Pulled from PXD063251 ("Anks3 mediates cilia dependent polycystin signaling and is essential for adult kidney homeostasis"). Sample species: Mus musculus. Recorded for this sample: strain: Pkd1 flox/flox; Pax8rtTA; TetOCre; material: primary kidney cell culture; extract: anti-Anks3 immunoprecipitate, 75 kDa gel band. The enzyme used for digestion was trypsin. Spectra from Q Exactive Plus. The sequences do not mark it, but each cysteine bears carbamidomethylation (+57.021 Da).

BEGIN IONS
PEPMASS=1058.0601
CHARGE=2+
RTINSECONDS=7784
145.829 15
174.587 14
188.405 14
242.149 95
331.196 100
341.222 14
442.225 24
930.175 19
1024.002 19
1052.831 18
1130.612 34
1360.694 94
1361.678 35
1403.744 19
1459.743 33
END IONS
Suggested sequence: LQVDSLVTESQLTGALEPSK
Posterior probability: 0.90
Modifications: none
Mass error: -2.4 ppm
Share of listed intensity explained: 72%
Bonds covered: 6 of 19
Protein match: Nephrocystin-1 (Nphp1, Q9QY53)
Observed mass: 2114.106 Da
Stretches of unproven order: L1-Q2, D4-L6, T8-E9, S10-E17, P18-K20
Peak identities:
* 242.149 = b2
* 331.196 = y3
* 341.222 = b3
* 442.225 = y4-H2O
* 1130.612 = y11
* 1360.694 = y13
* 1459.743 = y14